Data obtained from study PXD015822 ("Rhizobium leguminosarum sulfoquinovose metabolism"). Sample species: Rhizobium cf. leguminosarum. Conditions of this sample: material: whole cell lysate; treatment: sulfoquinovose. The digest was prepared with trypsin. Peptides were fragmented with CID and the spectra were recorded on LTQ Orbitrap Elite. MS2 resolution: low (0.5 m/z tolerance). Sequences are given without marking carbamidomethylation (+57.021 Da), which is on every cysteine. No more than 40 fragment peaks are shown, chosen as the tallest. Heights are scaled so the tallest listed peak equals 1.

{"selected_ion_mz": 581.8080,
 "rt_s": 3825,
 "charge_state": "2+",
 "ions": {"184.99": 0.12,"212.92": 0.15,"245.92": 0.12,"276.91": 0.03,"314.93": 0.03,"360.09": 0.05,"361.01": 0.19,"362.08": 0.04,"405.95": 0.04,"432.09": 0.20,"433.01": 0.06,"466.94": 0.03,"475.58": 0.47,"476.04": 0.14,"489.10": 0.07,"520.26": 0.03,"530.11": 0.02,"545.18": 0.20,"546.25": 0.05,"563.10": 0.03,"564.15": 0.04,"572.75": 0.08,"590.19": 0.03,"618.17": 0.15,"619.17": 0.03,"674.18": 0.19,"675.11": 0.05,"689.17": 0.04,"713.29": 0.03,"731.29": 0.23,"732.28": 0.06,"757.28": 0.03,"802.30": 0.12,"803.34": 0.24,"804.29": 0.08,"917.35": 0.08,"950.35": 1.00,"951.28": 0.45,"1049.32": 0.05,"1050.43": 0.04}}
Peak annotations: y2 +AR (245.92) | y3 +D (361.01) | y4 +A (432.09) | y5 +L (545.18) | y6 +E (674.18) | y7 +E (803.34) | y8 +F (950.35) | y8++ (475.58) | y9 +V (1049.32) | b2 +IV (212.92) | b3 +F (360.09) | b4 +E (489.10) | b5 +E (618.17) | b6 +L (731.29) | b7 +A (802.30) | b8 +D (917.35) | b6-H2O (713.29) | a2 (184.99) | a5 (590.19) | parent-H2O++ (572.75) | y3 iso1 (362.08) | y4 iso1 (433.01) | y5 iso1 (546.25) | b5 iso1 (619.17) | y6 iso1 (675.11) | b6 iso1 (732.28) | y7 iso1 (804.29) | y8 iso1 (951.28) | y9 iso1 (1050.43)
Candidate sequences:
- IVFEELADAR | 99%
PTMs: none
Precursor mass error: -1.3 ppm
Backbone bonds with an ion: 8 of 9
Precursor neutral mass: 1161.601 Da